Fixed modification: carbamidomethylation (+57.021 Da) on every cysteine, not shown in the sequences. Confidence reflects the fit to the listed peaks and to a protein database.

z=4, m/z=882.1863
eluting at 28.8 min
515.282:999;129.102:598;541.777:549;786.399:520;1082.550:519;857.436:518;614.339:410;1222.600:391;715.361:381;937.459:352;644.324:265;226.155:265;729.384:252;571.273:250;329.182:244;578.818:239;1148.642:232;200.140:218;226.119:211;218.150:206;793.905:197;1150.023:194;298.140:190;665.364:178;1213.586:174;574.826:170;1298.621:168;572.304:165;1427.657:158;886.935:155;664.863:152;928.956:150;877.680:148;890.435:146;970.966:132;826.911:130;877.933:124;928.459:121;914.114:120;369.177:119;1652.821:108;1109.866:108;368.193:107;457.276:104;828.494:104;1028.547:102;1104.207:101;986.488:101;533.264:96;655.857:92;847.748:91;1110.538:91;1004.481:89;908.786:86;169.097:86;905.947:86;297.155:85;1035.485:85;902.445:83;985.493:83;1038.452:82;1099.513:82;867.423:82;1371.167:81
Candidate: AKEKDKKAEGAATEEEGTPKESEPQAAAEPAEAK (0.99)
Formula: C147H241N41O59
Share of listed intensity explained: 89%
Protein's organism: Homo sapiens
Measured neutral mass: 3524.716 Da
Fragment annotation: 218.15 is y2 +AK | 515.28 is y5 +PAE | 644.32 is y6 +E | 715.36 is y7 +A | 786.40 is y8 +A | 857.44 is y9 +A | 985.49 is y10 +Q | 1082.55 is y11 +P | 541.78 is y11^2 | 1298.62 is y13 +SE | 1427.66 is y14 +E | 1652.82 is y16 +PK | 826.91 is y16^2 | 905.95 is y18^2 +GT | 1099.51 is y21^2 +EEE | 1150.02 is y22^2 +T | 200.14 is b2 +AK | 329.18 is b3 +E | 457.28 is b4 +K | 572.30 is b5 +D | 828.49 is b7 +KK | 578.82 is b11^2 | 614.34 is b12^2 +A | 664.86 is b13^2 +T | 729.38 is b14^2 +E | 793.91 is b15^2 +E | 886.94 is b17^2 +EG | 937.46 is b18^2 +T | 1222.60 is b23^2 | 847.75 is b24^3 +P | 890.44 is b25^3 +Q | 914.11 is b26^3 +A | 1004.48 is b29^3 +AAE | 129.10 is y1-H2O | 533.26 is y11-NH3^2 | 655.86 is b13-H2O^2 | 928.46 is b18-H2O^2 | 1213.59 is b23-H2O^2 | 877.68 is prec-H2O^4 | 877.93 is prec-NH3^4 | 169.10 is internal PA | 226.12 is internal PQ | 226.16 is internal PK | 297.16 is internal PQA | 298.14 is internal AEP | 368.19 is internal PQAA | 369.18 is internal AAEP | 571.27 is internal PKESE | 665.36 is b13^2 isotope | 928.96 is b18-H2O^2 isotope | 986.49 is y10 isotope

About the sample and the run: The sample analysed here came from Homo sapiens. Recorded for this sample: clinical group: histologically normal; time: adult; material: frontal cortex; extract: basic reversed-phase peptide fractionation; method: basic reversed-phase fractionation, LTQ Orbitrap Elite; fraction: 01. Proteins were cut into peptides with trypsin. Fragmentation type: HCD.